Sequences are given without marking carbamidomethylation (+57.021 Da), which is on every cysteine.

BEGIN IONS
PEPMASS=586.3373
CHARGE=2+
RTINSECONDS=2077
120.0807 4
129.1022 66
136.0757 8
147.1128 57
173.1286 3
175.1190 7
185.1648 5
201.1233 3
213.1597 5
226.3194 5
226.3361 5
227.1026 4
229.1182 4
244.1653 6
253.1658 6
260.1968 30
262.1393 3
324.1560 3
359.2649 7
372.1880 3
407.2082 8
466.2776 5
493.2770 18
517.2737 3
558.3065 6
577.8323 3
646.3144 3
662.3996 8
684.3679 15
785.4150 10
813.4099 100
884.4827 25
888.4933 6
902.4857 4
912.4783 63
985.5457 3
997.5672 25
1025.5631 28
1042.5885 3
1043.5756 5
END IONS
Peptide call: IREGEVEVLK, probability 0.99
Mods: none; Error: -0.7 ppm; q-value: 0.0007; Source protein: Caveolae-associated protein 1 (Cavin1, P85125); Location: 330-339
Peak annotations: y1-H2O at 129.1022, y1 at 147.1128, VL-CO internal at 185.1648, EV-CO internal at 201.1233, VL internal at 213.1597, EV internal at 229.1182, b2-NH3 at 253.1658, y2 at 260.1968, y3 at 359.2649, b7++ at 407.2082, b6 at 684.3679, a7 at 785.4150, b7 at 813.4099, a8 at 884.4827, y8 at 902.4857, b8 at 912.4783, a9 at 997.5672, b9 at 1025.5631

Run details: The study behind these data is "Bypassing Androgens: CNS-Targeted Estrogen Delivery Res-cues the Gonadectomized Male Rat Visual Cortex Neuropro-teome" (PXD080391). The sample originates from Rattus norvegicus. Recorded for this sample: strain: Brown Norway; material: visual cortex; treatment: orchiectomy. Proteolytic enzyme: trypsin. Tandem mass spectra were obtained on Orbitrap Exploris 480.